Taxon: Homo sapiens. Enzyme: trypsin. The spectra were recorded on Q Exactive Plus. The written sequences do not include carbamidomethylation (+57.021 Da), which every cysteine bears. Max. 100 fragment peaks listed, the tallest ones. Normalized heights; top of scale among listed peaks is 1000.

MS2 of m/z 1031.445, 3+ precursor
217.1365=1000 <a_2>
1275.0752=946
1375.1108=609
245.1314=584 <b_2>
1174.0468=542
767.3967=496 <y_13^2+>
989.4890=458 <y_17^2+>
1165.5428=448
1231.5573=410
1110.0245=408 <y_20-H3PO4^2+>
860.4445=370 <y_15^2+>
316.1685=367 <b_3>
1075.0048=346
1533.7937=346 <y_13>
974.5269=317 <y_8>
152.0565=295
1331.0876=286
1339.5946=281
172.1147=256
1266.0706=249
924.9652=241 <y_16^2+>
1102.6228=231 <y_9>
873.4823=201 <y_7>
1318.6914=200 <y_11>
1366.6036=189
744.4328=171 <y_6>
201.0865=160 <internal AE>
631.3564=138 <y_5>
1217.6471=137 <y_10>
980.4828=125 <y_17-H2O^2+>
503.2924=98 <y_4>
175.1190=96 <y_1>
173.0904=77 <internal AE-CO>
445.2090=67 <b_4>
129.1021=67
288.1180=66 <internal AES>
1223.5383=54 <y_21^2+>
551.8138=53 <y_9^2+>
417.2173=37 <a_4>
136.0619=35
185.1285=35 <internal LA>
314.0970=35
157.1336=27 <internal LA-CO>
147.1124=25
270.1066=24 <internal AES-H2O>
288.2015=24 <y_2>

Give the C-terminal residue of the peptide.
R (arginine).

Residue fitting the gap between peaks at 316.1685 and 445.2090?
The gap is 129.0405, which matches glutamate (E), residue mass 129.0426.

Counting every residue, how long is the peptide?
Peptide length = 27 residues.

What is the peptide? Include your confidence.
- MLAESDES[+79.9663]GDEESVSQTDKTELQNTLR (near certain, 98%)

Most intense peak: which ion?
m/z 217.1365 represents a_2, namely the first 2 residues (ML), charge 1+, minus CO.

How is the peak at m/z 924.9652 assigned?
That's y_16^2+ at m/z 924.9652, in other words the last 16 residues (ESVSQTDKTELQNTLR), charge 2+.

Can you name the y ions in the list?
y1, y2, y4, y5, y6, y7, y8, y9, y10, y11, y13, y15, y16, y17 and y21.